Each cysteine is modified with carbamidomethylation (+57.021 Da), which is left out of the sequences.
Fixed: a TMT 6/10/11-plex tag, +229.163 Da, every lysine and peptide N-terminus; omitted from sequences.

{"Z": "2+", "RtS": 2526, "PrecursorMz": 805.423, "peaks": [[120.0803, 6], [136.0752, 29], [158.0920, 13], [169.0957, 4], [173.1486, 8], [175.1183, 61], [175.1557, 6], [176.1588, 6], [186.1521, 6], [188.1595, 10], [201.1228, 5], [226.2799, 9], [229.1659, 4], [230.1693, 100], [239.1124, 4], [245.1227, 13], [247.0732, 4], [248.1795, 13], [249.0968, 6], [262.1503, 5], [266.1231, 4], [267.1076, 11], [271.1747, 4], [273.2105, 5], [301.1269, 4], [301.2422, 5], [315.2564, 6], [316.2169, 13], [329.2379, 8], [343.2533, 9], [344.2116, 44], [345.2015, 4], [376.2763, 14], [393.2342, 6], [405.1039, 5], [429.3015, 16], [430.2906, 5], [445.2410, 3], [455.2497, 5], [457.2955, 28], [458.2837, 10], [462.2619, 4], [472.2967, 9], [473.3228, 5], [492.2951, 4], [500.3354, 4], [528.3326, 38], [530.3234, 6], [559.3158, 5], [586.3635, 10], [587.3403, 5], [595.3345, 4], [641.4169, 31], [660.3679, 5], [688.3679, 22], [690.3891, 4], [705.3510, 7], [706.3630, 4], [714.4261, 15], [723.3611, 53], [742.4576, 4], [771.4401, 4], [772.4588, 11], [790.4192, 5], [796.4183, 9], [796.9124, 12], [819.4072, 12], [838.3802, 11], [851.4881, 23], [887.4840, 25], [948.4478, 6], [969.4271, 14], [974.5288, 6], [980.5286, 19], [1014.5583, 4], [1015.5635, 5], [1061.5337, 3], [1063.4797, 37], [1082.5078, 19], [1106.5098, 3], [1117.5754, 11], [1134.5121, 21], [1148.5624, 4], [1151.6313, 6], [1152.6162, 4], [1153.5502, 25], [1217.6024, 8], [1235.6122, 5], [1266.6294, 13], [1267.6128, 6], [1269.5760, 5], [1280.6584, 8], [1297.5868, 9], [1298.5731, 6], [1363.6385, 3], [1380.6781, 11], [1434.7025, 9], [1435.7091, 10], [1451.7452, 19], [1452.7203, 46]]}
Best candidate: NLALMDSSSSLSR, near certain, 99%
PTMs: only the fixed ones
Chemical formula: C63[13C]4H117N18[15N]O24S
Monoisotopic mass: 1608.8344 Da
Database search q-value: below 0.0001
Species: Homo sapiens
Observed mass: 1608.831 Da
Fragment annotation:
158.09,y1-17
175.12,y1
201.12,internal SL
230.17,intact tag
245.12,y2-17
247.07,internal MD
262.15,y2
316.22,a1
344.21,b1
429.30,a2
445.24,y4-17
457.30,b2
462.26,y4
500.34,a3
528.33,b3
641.42,b4
705.35,y7-18
723.36,y7
772.46,b5
796.42,precursor-18(2+)
796.91,precursor-17(2+)
838.38,y8
887.48,b6
969.43,y9
1061.53,b8
1082.51,y10
1153.55,y11
1217.60,b10-18
1235.61,b10
1266.63,y12
1435.71,b12

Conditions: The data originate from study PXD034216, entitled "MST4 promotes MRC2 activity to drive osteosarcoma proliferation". Sampled organism(s): Homo sapiens. Conditions of this sample: strain: SaOS-2; material: osteosarcoma cells; tmt mix: MST4 overexpression and empty vector control, three replicates each. Digestion protease: trypsin. Recorded with HCD fragmentation (instrument: Orbitrap Fusion).